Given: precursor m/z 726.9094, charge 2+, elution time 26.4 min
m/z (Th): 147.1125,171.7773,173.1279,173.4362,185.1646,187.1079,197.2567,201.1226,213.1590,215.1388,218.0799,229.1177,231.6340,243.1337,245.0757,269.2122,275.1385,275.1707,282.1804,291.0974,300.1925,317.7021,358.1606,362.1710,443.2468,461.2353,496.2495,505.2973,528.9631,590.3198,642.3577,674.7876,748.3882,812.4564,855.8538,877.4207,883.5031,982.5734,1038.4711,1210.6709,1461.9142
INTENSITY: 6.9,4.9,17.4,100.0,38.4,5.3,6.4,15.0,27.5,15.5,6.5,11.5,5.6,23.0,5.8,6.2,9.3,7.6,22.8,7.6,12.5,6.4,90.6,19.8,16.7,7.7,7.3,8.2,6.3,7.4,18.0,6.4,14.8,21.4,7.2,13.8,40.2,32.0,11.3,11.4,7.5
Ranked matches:
1) IEDIVAGIHTSVAK [confident]
Formula: C64H109N17O21; Calculated mass: 1451.7984 Da; Error: +4.0 ppm; Intensity explained: 54%; Cleavages seen: 8 of 13; Source protein: 2-hydroxyisocaproyl-CoA dehydratase activator (hadI, Q5U925); Protein's organism: Clostridioides difficile
Ions assigned: 147.1125 (y1), 185.1646 (internal IV-28), 187.1079 (internal SV), 201.1226 (y2-17), 213.1590 (internal IV), 215.1388 (a2), 229.1177 (internal DI), 243.1337 (b2), 245.0757 (internal ED), 300.1925 (y3-17), 358.1606 (b3), 505.2973 (y5), 642.3577 (y6), 812.4564 (y8), 883.5031 (y9), 982.5734 (y10), 1210.6709 (y12)

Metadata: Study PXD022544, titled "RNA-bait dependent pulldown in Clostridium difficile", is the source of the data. The biological material was derived from Clostridioides difficile 630. Conditions of this sample: strain: 630; material: cell lysate; extract: RNA-bait pull-down eluate (streptavidin beads). The digest was prepared with trypsin. Run on Orbitrap Fusion, fragmented with HCD.